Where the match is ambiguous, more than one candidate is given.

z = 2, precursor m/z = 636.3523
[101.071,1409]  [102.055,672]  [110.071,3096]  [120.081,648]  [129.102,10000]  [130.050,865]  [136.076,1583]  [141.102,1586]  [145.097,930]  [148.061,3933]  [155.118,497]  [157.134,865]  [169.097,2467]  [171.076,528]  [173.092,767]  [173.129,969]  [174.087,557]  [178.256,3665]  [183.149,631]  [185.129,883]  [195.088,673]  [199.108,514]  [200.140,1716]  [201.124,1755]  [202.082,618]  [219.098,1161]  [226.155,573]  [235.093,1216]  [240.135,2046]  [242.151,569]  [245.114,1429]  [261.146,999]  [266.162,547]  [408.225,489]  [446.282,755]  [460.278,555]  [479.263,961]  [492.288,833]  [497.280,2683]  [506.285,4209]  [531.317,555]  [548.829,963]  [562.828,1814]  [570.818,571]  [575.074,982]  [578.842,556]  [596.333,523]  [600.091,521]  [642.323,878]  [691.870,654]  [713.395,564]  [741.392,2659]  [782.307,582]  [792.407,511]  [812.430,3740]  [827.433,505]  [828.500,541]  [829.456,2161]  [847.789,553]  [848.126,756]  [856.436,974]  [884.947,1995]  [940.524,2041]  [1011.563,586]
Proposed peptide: DREQLVAKALE - confident, 99%
PTMs: none
Precursor mass error: +1.5 ppm
Explained intensity: 34%
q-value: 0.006
Protein: Dehydrogenase/reductase SDR family member 2, mitochondrial (DHRS2, Q13268)
Protein positions: 99-109
Neutral mass: 1270.690 Da
Ion assignments:
101.07: Imm-Q
102.06: Imm-E
130.05: y1-H2O
148.06: y1
261.15: y2
266.16: y5^2
460.28: y4
497.28: b9-H2O^2
506.29: b9^2
531.32: y5
562.83: b10^2
578.84: y10^2
642.32: b5
713.40: a6
741.39: b6
812.43: b7
940.52: b8
1011.56: b9

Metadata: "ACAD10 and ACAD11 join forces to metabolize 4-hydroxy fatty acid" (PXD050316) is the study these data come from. The biological source of the sample is Homo sapiens. HA/SBP-tagged ACAD10 affinity-purified from HepG2 lysate with anti-HA or streptavidin beads; S-Trap digestion with trypsin/LysC; nano-LC reversed-phase C18 gradient; Orbitrap Fusion Lumos DDA with HCD, Orbitrap MS1/MS2; Proteome Discoverer Sequest search. Recorded for this sample: material: cell lysate affinity pull-down; extract: anti-HA pull-down. Which instrument and fragmentation? Orbitrap Fusion Lumos and HCD.